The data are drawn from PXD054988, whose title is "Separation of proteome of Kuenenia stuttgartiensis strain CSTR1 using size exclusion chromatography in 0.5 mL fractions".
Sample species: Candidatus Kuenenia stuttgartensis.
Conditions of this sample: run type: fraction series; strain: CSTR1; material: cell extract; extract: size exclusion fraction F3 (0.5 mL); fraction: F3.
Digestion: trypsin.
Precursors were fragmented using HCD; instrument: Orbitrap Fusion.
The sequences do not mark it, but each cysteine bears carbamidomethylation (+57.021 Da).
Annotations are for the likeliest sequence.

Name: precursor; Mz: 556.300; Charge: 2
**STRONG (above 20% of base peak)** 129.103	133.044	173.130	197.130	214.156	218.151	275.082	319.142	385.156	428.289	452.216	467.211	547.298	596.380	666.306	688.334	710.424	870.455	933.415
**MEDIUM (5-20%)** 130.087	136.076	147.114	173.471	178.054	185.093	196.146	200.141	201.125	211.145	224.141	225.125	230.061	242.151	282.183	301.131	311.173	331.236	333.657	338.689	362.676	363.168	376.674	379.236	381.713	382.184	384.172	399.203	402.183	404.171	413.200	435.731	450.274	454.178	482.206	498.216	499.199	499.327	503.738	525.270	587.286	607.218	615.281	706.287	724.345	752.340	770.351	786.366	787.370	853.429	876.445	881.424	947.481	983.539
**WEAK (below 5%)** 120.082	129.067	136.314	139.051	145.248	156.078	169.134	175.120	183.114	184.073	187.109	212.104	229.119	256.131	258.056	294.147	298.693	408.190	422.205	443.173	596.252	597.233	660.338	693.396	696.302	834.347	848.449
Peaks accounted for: 129.103 -> y1-H2O, 130.087 -> y1-NH3, 133.044 -> imm(C(cam)), 147.114 -> y1, 200.141 -> y2-H2O, 201.125 -> y2-NH3, 211.145 -> internal PL, 212.104 -> internal NP, 214.156 -> a2, 218.151 -> y2, 224.141 -> b2-H2O, 225.125 -> b2-NH3, 242.151 -> b2, 275.082 -> internal CN, 282.183 -> internal APL, 298.693 -> y6++, 331.236 -> y3, 379.236 -> internal PAPL, 384.172 -> b3-H2O, 385.156 -> b3-NH3, 402.183 -> b3, 428.289 -> y4, 435.731 -> y8++, 443.173 -> internal CNPA, 450.274 -> internal PAPLA, 498.216 -> b4-H2O, 499.199 -> b4-NH3, 499.327 -> y5, 547.298 -> precursor-H2O++, 596.252 -> b5-NH3, 596.380 -> y6, 666.306 -> b6-H2O, 693.396 -> y7-NH3, 710.424 -> y7, 853.429 -> y8-NH3, 870.455 -> y8, 876.445 -> b8-H2O, 947.481 -> b9-H2O, 983.539 -> y9
Proposed sequence: QLCNPAPLAK, probability 99%
Mods: only the fixed ones | Formula: C48H82N14O14S | Calculated monoisotopic mass: 1110.5856 Da | Matched intensity: 57% | Backbone bonds with an ion: 9 of 9 | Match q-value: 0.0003 | Protein's organism: Kuenenia stuttgartiensis | Observed mass: 1110.585 Da | Specificity: one end was not made by the enzyme | Order taken from the database: none